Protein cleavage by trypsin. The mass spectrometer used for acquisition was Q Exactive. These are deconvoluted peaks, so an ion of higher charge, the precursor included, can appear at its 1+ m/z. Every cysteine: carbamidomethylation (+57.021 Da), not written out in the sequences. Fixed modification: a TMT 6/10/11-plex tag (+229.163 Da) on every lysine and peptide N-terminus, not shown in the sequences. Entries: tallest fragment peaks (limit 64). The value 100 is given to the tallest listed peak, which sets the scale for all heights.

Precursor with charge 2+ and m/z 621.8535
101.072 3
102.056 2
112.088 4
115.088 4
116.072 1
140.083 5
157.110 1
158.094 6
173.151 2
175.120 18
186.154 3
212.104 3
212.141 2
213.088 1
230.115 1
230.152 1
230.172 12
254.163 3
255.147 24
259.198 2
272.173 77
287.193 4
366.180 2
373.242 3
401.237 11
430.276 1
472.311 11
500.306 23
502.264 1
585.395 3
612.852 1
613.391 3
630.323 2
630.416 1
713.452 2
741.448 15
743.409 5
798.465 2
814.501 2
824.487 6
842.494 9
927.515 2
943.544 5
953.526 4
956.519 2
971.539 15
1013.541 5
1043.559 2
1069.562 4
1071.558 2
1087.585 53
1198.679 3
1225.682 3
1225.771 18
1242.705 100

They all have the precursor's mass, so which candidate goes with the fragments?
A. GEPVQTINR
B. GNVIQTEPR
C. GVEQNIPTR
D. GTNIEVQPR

The peptide is GNVIQTEPR (B).

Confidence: 99%
Annotation: 101.072 (immonium Q); 102.056 (immonium E); 112.088 (immonium R-NH3); 157.110 (y(1)-H2O+); 158.094 (y(1)-NH3+); 175.120 (y(1)+); 212.104 (QT-H2O internal); 230.115 (QT internal); 230.172 (cleaved tag); 254.163 (y(2)-H2O+); 255.147 (y(2)-NH3+); 259.198 (a(1)+); 272.173 (y(2)+); 287.193 (b(1)+); 373.242 (a(2)+); 401.237 (b(2)+); 472.311 (a(3)+); 500.306 (b(3)+); 502.264 (y(4)+); 585.395 (a(4)+); 612.852 (precursor-H2O++); 613.391 (b(4)+); 630.323 (y(5)+); 713.452 (a(5)+); 741.448 (b(5)+); 743.409 (y(6)+); 814.501 (a(6)+); 824.487 (b(6)-H2O+); 842.494 (b(6)+); 943.544 (a(7)+); 953.526 (b(7)-H2O+); 956.519 (y(8)+); 971.539 (b(7)+); 1242.705 (precursor+)